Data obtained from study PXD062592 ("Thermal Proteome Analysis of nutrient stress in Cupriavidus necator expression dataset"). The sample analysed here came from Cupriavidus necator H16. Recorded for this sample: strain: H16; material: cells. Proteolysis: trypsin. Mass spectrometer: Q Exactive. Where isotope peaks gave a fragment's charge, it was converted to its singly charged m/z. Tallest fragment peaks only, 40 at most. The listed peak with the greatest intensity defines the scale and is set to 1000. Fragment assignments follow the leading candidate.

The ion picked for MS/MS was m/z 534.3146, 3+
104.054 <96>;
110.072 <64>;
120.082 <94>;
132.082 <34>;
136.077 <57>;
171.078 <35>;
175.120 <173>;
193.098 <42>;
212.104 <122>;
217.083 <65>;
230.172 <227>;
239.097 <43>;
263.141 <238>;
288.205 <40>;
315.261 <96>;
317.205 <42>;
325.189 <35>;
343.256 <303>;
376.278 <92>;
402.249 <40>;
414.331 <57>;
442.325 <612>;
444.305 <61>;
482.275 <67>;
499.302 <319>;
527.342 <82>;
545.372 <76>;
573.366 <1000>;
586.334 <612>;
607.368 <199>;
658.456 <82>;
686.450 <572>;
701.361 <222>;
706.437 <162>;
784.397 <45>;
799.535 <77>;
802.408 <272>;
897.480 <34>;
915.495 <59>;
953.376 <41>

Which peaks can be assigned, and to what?
573.37 is b(3), 442.33 is b(2), 586.33 is y(5), 686.45 is b(4), 499.30 is y(4), 343.26 is b(1), 802.41 is y(7), 230.17 is cleaved tag, 701.36 is y(6), 175.12 is y(1), 212.10 is internal PN, 315.26 is a(1), 104.05 is M immonium, 658.46 is a(4), 799.54 is b(5), 545.37 is a(3), 482.28 is y(4)-NH3, 217.08 is internal TD, 915.50 is y(8), 414.33 is a(2), 784.40 is y(7)-H2O, 288.21 is y(2), 402.25 is y(3), 325.19 is internal PNI, 897.48 is y(8)-H2O

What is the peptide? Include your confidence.
[TMT6plex]-LVMLLTDSPNIR
Match probability: 99%